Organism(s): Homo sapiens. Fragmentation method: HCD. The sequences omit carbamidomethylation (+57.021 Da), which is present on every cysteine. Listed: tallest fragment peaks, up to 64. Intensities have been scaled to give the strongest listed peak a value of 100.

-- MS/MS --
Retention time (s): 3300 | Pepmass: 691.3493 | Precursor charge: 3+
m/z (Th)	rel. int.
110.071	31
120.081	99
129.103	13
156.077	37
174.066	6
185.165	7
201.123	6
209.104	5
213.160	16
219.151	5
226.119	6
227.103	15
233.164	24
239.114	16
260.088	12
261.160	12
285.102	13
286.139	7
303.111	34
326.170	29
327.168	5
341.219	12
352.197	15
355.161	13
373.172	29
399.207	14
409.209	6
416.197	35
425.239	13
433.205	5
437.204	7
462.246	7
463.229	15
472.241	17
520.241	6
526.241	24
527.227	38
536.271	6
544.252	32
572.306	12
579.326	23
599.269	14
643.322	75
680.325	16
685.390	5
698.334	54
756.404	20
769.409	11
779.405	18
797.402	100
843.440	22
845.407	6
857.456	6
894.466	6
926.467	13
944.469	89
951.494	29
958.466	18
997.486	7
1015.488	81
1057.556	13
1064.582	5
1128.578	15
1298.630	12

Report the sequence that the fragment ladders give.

A neutral mass of 2071.026 Da follows from the precursor at m/z 691.3493 with charge 3+.

y ions in order from the C-terminus, measured from water plus a proton (19.018):
y1 156.077: +137.059 = H
y2 303.111: +147.034 = M(+15.99)
y3 416.197: +113.086 = L/I
y4 544.252: +128.055 = Q
y5 643.322: +99.070 = V
y6 756.404: +113.082 = L/I
y7 843.440: +87.036 = S
y8 958.466: +115.026 = D
y9 1015.488: +57.022 = G
y10 1128.578: +113.090 = L/I
Intact peptide (MH+) less the final y ion: 943.46 = residues left unassigned

Reading from the N-terminal end, the b series starts at a proton (1.007):
b? 373.172: +372.165 = possibly W + W
b? 599.269: +226.097 = possibly E + P (order not shown)
b? 698.334: +99.065 = V
b? 797.402: +99.068 = V
b? 944.469: +147.067 = F
b? 1057.556: +113.087 = L/I

From these steps alone: <372.165><226.097>VVFLGDSLVQLM[Oxidation]H. Mass does not tell L from I, so L stands for either.

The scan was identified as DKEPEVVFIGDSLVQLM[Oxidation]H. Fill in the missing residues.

DKE weighs 372.164, for the gap of 372.165.
PE weighs 226.095, for the gap of 226.097.
Calculated mass 2071.030 Da; observed 2071.026 Da.

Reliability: high
Matched peaks:
H immonium 110.07
F immonium 120.08
y1 156.08
int LV-CO 185.17
int SL 201.12
int LV 213.16
b2-H2O 226.12
b2-NH3 227.10
int FI-CO 233.16
y2-CH4SO 239.11
int GDS 260.09
int FI 261.16
y2-H2O 285.10
int IGD 286.14
y2 303.11
int PEV 326.17
int LVQ 341.22
y3-CH4SO 352.20
b3-H2O 355.16
b3 373.17
b7(2+) 399.21
y3 416.20
int PEVV 425.24
int FIGD 433.21
y4-H2O 526.24
y4-NH3 527.23
y4 544.25
int PEVVF 572.31
y5-CH4SO 579.33
b5 599.27
y5 643.32
b6-H2O 680.33
int PEVVFI 685.39
b6 698.33
y6 756.40
a7 769.41
b7 797.40
y7 843.44
y8-CH4SO 894.47
b8-H2O 926.47
b8 944.47
y9-CH4SO 951.49
y8 958.47
y9-H2O 997.49
y9 1015.49
b9 1057.56
y10 1128.58
b12-H2O 1298.63